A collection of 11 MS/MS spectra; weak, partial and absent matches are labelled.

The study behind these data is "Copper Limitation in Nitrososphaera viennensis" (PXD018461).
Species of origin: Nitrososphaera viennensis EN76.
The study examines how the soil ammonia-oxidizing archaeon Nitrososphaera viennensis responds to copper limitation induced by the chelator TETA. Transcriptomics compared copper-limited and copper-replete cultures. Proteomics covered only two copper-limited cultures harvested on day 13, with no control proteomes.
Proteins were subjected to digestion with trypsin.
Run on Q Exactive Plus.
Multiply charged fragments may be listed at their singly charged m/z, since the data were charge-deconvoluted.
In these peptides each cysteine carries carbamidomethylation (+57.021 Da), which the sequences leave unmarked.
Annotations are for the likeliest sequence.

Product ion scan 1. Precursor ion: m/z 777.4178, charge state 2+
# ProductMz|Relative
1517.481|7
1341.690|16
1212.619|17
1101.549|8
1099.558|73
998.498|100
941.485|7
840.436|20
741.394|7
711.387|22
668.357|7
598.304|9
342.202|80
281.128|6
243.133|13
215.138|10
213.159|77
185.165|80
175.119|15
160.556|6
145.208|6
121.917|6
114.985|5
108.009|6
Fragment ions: 175.119 y1, 185.165 a2, 213.159 b2, 215.138 int. LT, 243.133 int. IE, 342.202 b3, 598.304 y6, 711.387 y7, 840.436 y8, 941.485 y9, 998.498 y10, 1099.558 y11, 1212.619 y12, 1341.690 y13
Ranking: {"VIELTGTELASGAHR": "99%"}
Elemental formula: C66H112N20O23; Calculated monoisotopic mass: 1552.8209 Da; Source protein: Uncharacterized protein (NVIE_027190, A0A060HKF5)

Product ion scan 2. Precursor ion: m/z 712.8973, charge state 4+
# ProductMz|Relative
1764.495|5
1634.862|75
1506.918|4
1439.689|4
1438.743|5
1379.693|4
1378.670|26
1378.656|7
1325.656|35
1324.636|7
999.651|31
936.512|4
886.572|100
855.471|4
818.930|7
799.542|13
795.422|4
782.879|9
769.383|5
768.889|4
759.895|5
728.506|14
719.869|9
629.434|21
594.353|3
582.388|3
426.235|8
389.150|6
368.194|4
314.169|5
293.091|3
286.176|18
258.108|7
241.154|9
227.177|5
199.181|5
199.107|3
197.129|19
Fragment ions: 286.176 b3, 629.434 y5, 728.506 y6, 799.542 y7, 886.572 y8, 999.651 y9
Ranking: {"SVVPTTQAVHLTNGGSNWLSAVIQIKK": "60%", "anything else": "40%"}

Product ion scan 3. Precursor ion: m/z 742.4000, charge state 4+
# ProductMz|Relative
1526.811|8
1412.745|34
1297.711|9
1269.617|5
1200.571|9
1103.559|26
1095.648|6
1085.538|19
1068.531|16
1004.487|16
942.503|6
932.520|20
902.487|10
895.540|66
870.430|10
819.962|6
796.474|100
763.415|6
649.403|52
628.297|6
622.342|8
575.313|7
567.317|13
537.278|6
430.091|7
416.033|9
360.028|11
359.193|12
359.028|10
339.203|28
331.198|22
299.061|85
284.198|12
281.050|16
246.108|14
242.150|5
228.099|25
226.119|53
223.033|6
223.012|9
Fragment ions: 226.119 int. PQ, 228.099 b3-18, 242.150 int. QI, 246.108 b3, 331.198 a4, 339.203 int. PQI, 359.193 b4, 567.317 int. PQIID, 649.403 y6, 763.415 y14(2+), 796.474 y7, 819.962 y15(2+), 870.430 b17-17(2+), 895.540 y8, 932.520 y17(2+), 1004.487 b10, 1085.538 b11-18, 1095.648 y10, 1103.559 b11, 1297.711 y12, 1412.745 y13
Ranking: {"TSGIVTDKDSVPQIIDSDTVVFGGFKIK": "90%"}
Elemental formula: C133H216N32O44; Calculated monoisotopic mass: 2965.5648 Da; Source protein: Uncharacterized protein (NVIE_009300, A0A060HIK8)

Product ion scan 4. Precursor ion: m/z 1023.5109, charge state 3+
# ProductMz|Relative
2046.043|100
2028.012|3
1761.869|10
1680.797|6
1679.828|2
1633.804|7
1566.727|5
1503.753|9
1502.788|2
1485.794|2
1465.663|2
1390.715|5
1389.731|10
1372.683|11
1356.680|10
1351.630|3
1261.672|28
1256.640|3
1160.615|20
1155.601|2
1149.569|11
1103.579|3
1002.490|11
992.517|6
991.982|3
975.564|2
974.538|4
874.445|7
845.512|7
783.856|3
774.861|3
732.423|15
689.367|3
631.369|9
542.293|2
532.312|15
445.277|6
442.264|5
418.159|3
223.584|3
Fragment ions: 418.159 int. SDNT, 445.277 y4, 532.312 y5, 631.369 b5, 732.423 y7, 774.861 b13-18(2+), 783.856 b13(2+), 845.512 y8, 874.445 b7, 974.538 y9, 1002.490 b8, 1103.579 y10, 1149.569 b9, 1160.615 y11, 1261.672 y12, 1351.630 b11, 1372.683 y13-17, 1389.731 y13, 1465.663 b12, 1485.794 y14-17, 1502.788 y14, 1566.727 b13, 1679.828 b14
Ranking: {"FVRIDNEQFSDNTLQTGEELTVSGQLK": "99%"}
Elemental formula: C132H210N36O48; Calculated monoisotopic mass: 3067.5098 Da; Source protein: Ammonia monooxygenase subunit B (amoB, A0A060HVN7)

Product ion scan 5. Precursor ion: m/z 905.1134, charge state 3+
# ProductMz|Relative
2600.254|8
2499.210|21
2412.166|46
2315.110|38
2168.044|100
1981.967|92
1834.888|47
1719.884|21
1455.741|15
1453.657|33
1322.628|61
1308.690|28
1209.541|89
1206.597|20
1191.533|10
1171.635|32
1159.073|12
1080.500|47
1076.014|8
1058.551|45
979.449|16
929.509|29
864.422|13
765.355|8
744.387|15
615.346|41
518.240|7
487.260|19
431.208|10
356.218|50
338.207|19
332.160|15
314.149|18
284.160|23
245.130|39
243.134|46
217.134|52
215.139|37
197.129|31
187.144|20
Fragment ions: 187.144 a2, 197.129 b2-18, 215.139 b2, 217.134 int. PF-28, 243.134 int. IE, 245.130 int. PF, 284.160 b3-18, 314.149 int. SPF-18, 332.160 int. SPF, 431.208 int. PFW, 518.240 int. SPFW, 615.346 y5, 744.387 y6, 929.509 y8, 1058.551 y9, 1076.014 y17-17(2+), 1171.635 y10, 1206.597 y19(2+), 1308.690 y11, 1455.741 y12, 1719.884 y14, 1834.888 y15, 1981.967 y16, 2168.044 y17, 2315.110 y18, 2412.166 y19, 2499.210 y20, 2600.254 y21
Ranking: {"ITSPFWFDTYFHIEGKEPELTR": "99%"}
Elemental formula: C129H181N29O36; Calculated monoisotopic mass: 2712.3224 Da; Source protein: Uncharacterized protein (NVIE_012550, A0A060HIZ1)

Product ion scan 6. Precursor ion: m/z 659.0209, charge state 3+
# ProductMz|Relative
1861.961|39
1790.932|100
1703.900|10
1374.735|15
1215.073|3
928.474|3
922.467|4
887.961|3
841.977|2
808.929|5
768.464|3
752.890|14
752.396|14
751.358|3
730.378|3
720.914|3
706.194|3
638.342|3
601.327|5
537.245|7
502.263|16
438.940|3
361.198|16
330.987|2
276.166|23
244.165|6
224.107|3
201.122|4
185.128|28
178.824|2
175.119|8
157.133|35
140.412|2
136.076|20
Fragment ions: 157.133 a2, 175.119 y1, 185.128 b2, 201.122 int. SL, 244.165 a3, 276.166 y2, 502.263 y4, 601.327 b6, 638.342 y10(2+), 730.378 y6, 752.396 y12(2+), 808.929 y13(2+), 922.467 y16-18(2+), 1374.735 b12, 1703.900 y14, 1790.932 y15, 1861.961 y16
Ranking: {"LASSLEVIREFEVPETR": "99%"}
Elemental formula: C87H143N23O29; Calculated monoisotopic mass: 1974.0422 Da; Source protein: GTPase HflX (hflX, A0A060HSE7)

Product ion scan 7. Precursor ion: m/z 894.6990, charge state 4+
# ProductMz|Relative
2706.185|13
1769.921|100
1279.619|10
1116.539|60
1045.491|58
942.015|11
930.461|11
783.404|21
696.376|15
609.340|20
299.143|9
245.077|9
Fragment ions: 245.077 int. DE, 609.340 y5, 696.376 y6, 783.404 y7, 930.461 y8, 942.015 b17(2+), 1045.491 y9, 1116.539 y10, 1279.619 y11, 1769.921 b16
Ranking: {"KDAVELLDRLDDSSLVLVDEAYADFSSYSLAR": "90%"}
Elemental formula: C157H247N39O56; Calculated monoisotopic mass: 3574.7679 Da; Source protein: Histidinol-phosphate aminotransferase (hisC, A0A060HT08)

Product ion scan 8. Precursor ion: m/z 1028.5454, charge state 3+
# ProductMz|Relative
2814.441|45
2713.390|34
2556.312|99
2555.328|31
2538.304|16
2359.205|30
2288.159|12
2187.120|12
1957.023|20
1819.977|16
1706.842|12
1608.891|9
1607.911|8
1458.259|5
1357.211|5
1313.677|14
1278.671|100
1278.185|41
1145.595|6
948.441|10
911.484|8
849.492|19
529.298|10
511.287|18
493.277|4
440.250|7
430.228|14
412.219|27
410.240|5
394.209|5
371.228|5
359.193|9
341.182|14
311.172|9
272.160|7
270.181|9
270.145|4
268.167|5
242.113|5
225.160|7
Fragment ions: 268.167 int. APV, 270.181 b3, 272.160 int. AVT, 359.193 int. AVTS, 371.228 b4, 440.250 b5-18, 511.287 b6-18, 529.298 b6, 849.492 y6, 1313.677 y23(2+), 1357.211 y24(2+), 1607.911 y13, 1819.977 y15, 1957.023 y16, 2187.120 y18, 2288.159 y19, 2359.205 y20, 2538.304 y22-17, 2555.328 y22, 2713.390 y24, 2814.441 y25
Ranking: {"VAVTSAPVATTEHPDAQFALLDYIELRR": "90%"}
Elemental formula: C138H219N37O43; Calculated monoisotopic mass: 3082.6087 Da; Source protein: Uncharacterized protein (NVIE_012550, A0A060HIZ1)

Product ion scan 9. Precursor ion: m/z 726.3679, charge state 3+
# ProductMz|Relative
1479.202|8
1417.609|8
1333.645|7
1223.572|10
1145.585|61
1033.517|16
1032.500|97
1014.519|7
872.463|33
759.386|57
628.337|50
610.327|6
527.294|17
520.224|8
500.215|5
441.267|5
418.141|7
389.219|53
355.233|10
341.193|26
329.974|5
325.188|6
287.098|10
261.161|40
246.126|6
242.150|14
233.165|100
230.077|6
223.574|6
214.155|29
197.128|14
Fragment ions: 214.155 int. LQ-28, 230.077 int. ND, 233.165 a2, 242.150 int. LQ, 261.161 b2, 287.098 int. NDG, 341.193 y3, 355.233 int. LQI, 389.219 b3, 418.141 int. NDGM, 527.294 y5, 610.327 y6-18, 628.337 y6, 759.386 y7, 872.463 y8, 1014.519 b9-18, 1032.500 b9, 1145.585 b10, 1333.645 y12
Ranking: {"FLQILNDGMLCLMTSVGHK": "99%"}
Elemental formula: C95H157N25O27S3; Calculated monoisotopic mass: 2176.0843 Da; Source protein: Methyltransferase type 11 (NVIE_003180, A0A060HFZ6)

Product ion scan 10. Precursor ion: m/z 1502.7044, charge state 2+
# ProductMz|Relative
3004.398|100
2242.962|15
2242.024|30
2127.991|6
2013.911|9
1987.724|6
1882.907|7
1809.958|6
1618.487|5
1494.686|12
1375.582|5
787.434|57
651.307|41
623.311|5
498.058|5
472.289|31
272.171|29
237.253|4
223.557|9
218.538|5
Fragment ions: 272.171 y2, 472.289 y4, 623.311 a6, 651.307 b6, 787.434 y7, 3004.398 p
Ranking: {"VAIDDHINNMSNEMEYLLDSIDSIPR": "60%", "anything else": "40%"}

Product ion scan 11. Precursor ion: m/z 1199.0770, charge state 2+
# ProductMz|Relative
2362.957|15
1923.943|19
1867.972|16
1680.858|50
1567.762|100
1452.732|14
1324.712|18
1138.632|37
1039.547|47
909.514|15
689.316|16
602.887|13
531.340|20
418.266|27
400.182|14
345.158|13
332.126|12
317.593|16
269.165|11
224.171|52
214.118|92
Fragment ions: 214.118 b3, 332.126 int. AME, 345.158 b4, 418.266 y4, 1039.547 y9, 1452.732 y13, 1567.762 y14, 1680.858 y15, 1923.943 y17
Ranking: {"AAAMEGWIDENAVMTEFLTGIK": "90%"}
Elemental formula: C106H165N25O34S2; Calculated monoisotopic mass: 2396.1392 Da; Source protein: Delta-aminolevulinic acid dehydratase (hemB21, A0A060HM47)